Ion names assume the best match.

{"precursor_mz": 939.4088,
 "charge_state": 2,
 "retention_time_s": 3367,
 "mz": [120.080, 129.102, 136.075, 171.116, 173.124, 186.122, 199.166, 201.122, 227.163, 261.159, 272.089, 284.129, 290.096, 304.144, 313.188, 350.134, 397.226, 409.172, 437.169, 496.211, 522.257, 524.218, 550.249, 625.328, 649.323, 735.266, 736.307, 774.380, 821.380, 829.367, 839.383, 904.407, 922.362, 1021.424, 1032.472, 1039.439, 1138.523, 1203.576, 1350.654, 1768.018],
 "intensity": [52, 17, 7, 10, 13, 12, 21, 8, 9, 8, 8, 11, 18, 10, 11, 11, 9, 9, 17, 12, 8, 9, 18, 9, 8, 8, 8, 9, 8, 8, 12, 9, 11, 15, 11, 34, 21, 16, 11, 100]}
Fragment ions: [(120.080, "immonium F"), (129.102, "a2"), (136.075, "immonium Y"), (272.089, "int SSD-H2O"), (290.096, "int SSD"), (350.134, "int SDF"), (437.169, "int SSDF"), (524.218, "b5"), (736.307, "b7-H2O"), (821.380, "y8-H2O"), (839.383, "y8"), (922.362, "b9-H2O"), (1021.424, "b10-H2O"), (1039.439, "b10"), (1138.523, "b11")]
Proposed peptides:
#1 GVM(+15.99)GYTEDAVVSSDFLGD (confidence 0.60)
#2 other (confidence 0.40)
Measured neutral mass: 1876.803 Da

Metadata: Digestion: trypsin.